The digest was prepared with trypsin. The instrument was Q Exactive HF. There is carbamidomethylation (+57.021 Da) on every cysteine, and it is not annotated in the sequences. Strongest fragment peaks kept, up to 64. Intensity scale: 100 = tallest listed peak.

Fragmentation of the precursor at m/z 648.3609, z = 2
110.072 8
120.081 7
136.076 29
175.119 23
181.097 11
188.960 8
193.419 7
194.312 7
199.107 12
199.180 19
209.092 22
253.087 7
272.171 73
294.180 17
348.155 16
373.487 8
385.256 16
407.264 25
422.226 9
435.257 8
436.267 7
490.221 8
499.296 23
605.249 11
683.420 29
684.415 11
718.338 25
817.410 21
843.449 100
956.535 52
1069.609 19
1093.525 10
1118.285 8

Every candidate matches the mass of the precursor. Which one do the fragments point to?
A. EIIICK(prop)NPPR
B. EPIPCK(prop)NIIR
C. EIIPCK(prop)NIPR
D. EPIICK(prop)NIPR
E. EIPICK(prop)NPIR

Option: D; peptide: EPIICK(prop)NIPR.

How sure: 90%
Peak annotations: {"175.119": "y1", "199.107": "a2", "209.092": "b2-H2O", "272.171": "y2", "385.256": "y3", "422.226": "y6(2+)", "435.257": "b4-H2O", "499.296": "y4", "683.420": "y5", "843.449": "y6", "956.535": "y7", "1069.609": "y8"}